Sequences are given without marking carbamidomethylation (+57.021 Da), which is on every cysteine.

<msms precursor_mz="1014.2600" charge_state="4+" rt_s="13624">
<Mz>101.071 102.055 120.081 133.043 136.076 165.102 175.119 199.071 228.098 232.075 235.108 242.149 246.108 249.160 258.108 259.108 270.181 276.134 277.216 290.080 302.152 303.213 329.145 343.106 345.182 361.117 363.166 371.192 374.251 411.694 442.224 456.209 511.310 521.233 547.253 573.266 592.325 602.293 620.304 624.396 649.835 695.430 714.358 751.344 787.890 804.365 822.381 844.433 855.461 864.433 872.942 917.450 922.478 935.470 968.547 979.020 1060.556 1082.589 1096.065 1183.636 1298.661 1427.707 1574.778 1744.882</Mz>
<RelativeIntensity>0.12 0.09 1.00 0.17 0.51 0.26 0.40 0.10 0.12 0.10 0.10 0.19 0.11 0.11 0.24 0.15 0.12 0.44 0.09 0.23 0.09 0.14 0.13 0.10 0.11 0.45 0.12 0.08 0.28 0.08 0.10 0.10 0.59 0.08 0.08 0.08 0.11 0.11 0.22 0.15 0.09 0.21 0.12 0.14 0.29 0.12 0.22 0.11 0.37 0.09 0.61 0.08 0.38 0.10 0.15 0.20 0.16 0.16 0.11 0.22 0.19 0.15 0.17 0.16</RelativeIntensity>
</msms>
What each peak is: 175.119 [y1], 303.213 [y2], 374.251 [y3], 511.310 [y4], 624.396 [y5], 695.430 [y6], 855.461 [y7], 968.547 [y8], 1082.589 [y9], 1183.636 [y10], 592.325 [y10²⁺], 1298.661 [y11], 649.835 [y11²⁺], 1427.707 [y12], 714.358 [y12²⁺], 844.433 [y14²⁺], 1744.882 [y15], 872.942 [y15²⁺], 922.478 [y16²⁺], 979.020 [y17²⁺], 1060.556 [y18²⁺], 1096.065 [y19²⁺], 864.433 [y15-NH3²⁺], 228.098 [internal SSA-H2O], 232.075 [internal AC], 235.108 [internal AY], 242.149 [internal LQ], 246.108 [internal SSA], 258.108 [internal QE], 270.181 [internal LVG], 276.134 [internal FQ], 290.080 [internal CE], 302.152 [internal AVM], 329.145 [internal QEA], 343.106 [internal EAC-H2O], 361.117 [internal EAC], 363.166 [internal FQS], 371.192 [internal LQE], 101.071 [imm. Q], 102.055 [imm. E], 120.081 [imm. F], 133.043 [imm. C(cam)], 136.076 [imm. Y]
Possible sequences:
1. [Acetyl]-LRFQSSAVMALQEACEAYLVGLFEDTNLCAIHAKR (prob. 0.99)
Modifications: acetylation on the N-terminus
Formula: C177H281N49O54S3
Calculated monoisotopic mass: 4052.9911 Da
Precursor mass error: +4.9 ppm
Protein match: Histone H3.1 (H3C1, P68431)
Protein positions: 83-117
Organism: Homo sapiens
Observed mass: 4053.011 Da
Order not fixed by the main ion series: L1-E16, L22-F23

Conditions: Source organism: Homo sapiens. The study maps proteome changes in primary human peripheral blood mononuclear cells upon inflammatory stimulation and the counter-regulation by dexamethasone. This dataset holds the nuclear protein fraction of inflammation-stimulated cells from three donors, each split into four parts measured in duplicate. The technique used to fragment the peptides was HCD.